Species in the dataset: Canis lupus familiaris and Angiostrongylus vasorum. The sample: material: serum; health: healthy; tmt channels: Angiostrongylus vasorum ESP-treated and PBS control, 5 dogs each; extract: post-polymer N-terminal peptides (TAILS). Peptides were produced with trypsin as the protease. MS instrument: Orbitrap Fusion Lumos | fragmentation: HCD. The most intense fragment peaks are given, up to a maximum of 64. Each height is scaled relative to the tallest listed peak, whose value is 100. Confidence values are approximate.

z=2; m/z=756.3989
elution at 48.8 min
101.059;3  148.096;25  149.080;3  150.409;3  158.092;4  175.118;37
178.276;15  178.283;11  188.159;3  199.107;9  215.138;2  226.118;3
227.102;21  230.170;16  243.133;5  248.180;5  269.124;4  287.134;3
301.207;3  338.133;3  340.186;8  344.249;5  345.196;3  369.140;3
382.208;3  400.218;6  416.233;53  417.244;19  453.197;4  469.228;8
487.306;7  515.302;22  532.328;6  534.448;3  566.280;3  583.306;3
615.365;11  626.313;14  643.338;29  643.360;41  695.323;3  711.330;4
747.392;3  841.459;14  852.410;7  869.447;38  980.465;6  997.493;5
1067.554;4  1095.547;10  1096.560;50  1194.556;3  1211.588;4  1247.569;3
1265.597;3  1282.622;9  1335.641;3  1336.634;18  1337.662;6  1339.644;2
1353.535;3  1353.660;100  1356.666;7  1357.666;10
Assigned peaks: 175.12 -> y1+ +R, 417.24 -> y3+ +LE, 643.34 -> y5+ +PE, 997.49 -> y8+ +QPE, 1096.56 -> y9+ +V, 1211.59 -> y10+ +D, 301.21 -> b1+ +[TMT6plex]-A, 416.23 -> b2+ +D, 515.30 -> b3+ +V, 643.36 -> b4+ +Q, 869.45 -> b6+ +PE, 1095.55 -> b8+ +PE, 158.09 -> y1-NH3+, 287.13 -> y2-NH3+, 400.22 -> y3-NH3+, 626.31 -> y5-NH3+, 852.41 -> y7-NH3+, 980.47 -> y8-NH3+, 1194.56 -> y10-NH3+, 487.31 -> a3+, 615.37 -> a4+, 841.46 -> a6+, 1067.55 -> a8+, 747.39 -> precursor-H2O++, 199.11 -> int PE-CO, 215.14 -> int EL-CO, 226.12 -> int QP, 227.10 -> int PE, 243.13 -> int EL, 340.19 -> int PEL, 453.20 -> int PEPE, 469.23 -> int EPEL, 566.28 -> int PEPEL, 695.32 -> int PEPELE, 230.17 -> whole tag
Suggested sequence: [TMT6plex]-ADVQPEPELER (99%)
PTMs: a TMT 6/10/11-plex tag on the N-terminus | Calculated monoisotopic mass: 1510.7830 Da | Precursor error: +0.1 ppm | Matched intensity: 64% | Bond coverage: 7 of 10 | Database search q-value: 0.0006 | Termini: one end was not made by the enzyme | Residues the ladder does not order: P5-E6, P7-E8, L9-E10